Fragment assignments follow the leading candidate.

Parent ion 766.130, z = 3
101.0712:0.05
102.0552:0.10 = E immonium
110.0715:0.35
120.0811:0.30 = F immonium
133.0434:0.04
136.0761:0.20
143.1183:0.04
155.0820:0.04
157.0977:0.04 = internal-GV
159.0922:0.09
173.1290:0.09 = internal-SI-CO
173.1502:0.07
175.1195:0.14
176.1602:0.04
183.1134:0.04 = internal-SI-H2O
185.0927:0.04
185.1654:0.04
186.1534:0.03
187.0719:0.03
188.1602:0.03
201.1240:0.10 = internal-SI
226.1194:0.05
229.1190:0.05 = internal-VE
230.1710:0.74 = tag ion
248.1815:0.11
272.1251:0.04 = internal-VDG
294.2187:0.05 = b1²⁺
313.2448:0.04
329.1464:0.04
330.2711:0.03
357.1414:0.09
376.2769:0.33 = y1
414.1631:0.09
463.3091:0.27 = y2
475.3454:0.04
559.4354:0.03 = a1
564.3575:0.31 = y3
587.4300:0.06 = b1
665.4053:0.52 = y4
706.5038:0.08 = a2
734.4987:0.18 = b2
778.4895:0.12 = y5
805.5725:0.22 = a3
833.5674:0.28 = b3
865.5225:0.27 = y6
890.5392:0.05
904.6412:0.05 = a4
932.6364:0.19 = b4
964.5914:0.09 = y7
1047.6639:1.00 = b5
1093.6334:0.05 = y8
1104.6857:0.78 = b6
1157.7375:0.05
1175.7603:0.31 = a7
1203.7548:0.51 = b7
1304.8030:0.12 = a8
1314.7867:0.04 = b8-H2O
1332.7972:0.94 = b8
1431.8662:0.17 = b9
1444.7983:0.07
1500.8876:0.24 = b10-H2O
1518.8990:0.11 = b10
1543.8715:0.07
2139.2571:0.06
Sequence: (tmt)-K(tmt)FVVDGVEVSITTSK(tmt) (99%)
Modifications: a TMT 6/10/11-plex tag on the N-terminus, a TMT 6/10/11-plex tag on K1 and a TMT 6/10/11-plex tag on K15; Calculated monoisotopic mass: 2295.3658 Da; Intensity explained: 81%; Bond coverage: 14 of 14; Source protein: Serine/threonine-protein kinase 10 (STK10, O94804); Residues: 532-546; Organism: Homo sapiens; Precursor neutral mass: 2295.368 Da; Order taken from the database: none

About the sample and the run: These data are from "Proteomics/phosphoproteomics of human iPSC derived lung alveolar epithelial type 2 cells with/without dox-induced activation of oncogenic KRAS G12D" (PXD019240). In terms of species, the sample is from Homo sapiens. The sample: strain: iPSC line with NKX2-1 GFP and SFTPC tdTomato reporters; material: iPSC-derived alveolar epithelial type 2 cells; genotype: doxycycline-inducible KRAS G12D in AAVS1; extract: whole proteome; tmt mix: doxycycline vs vehicle. Protease used: trypsin. Data were collected on Q Exactive HF-X. Processing: isotope clusters collapsed and converted to charge 1; other peaks left as measured.